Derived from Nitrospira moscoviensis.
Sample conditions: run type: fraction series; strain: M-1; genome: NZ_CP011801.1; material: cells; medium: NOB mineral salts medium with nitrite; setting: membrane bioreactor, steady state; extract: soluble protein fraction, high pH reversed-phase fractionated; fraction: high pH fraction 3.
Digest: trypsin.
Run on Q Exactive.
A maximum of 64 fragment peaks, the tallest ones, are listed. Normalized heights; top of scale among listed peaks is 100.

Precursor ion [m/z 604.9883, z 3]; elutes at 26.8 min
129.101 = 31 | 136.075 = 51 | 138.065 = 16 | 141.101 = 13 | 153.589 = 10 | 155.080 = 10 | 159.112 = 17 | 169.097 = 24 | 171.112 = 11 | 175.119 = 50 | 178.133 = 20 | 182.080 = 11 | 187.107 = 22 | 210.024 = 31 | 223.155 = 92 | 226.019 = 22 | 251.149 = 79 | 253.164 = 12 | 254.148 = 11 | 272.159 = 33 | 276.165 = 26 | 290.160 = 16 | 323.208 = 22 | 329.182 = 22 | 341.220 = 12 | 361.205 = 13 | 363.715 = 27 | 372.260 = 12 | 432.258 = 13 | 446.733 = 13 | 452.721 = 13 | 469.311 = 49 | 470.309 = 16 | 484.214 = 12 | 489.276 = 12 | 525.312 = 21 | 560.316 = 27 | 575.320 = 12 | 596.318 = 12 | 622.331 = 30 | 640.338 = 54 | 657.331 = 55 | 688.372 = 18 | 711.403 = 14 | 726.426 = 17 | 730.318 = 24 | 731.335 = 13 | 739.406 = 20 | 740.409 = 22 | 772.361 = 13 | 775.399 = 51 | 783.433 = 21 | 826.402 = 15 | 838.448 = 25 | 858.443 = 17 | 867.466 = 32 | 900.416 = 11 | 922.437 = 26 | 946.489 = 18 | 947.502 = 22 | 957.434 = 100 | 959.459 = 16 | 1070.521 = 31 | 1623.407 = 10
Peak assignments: {"129.101": "y1-H2O", "136.075": "imm(Y)", "175.119": "b3-H2O²⁺", "253.164": "b2-NH3", "323.208": "int PPK", "329.182": "int TVQ", "361.205": "b7-H2O²⁺", "372.260": "y3", "469.311": "y4", "622.331": "b6-H2O", "640.338": "b6", "739.406": "b7", "783.433": "y7", "867.466": "b8", "946.489": "y8"}
Best hit: IRPDGTVQYAENPPKK [strong, 90%]
PTMs: none
Elemental formula: C80H129N23O25
Theoretical neutral mass: 1811.9530 Da
Explained intensity: 28%
Backbone bonds with an ion: 6 of 15
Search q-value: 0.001
From protein: Alpha-1,4-glucan:maltose-1-phosphate maltosyltransferase (glgE, A0A0K2GI06)
Protein positions: 328-343
Organism: Nitrospira moscoviensis
Precursor neutral mass: 1811.943 Da
Residues the ladder does not order: I1-T6, A10-N12, P14-K16
Probable second peptide in the scan: HLGQDGVYYR [z=2] - b2 251.149, y5 657.331, y6 772.361, y7 900.416, y8 957.434, y9 1070.521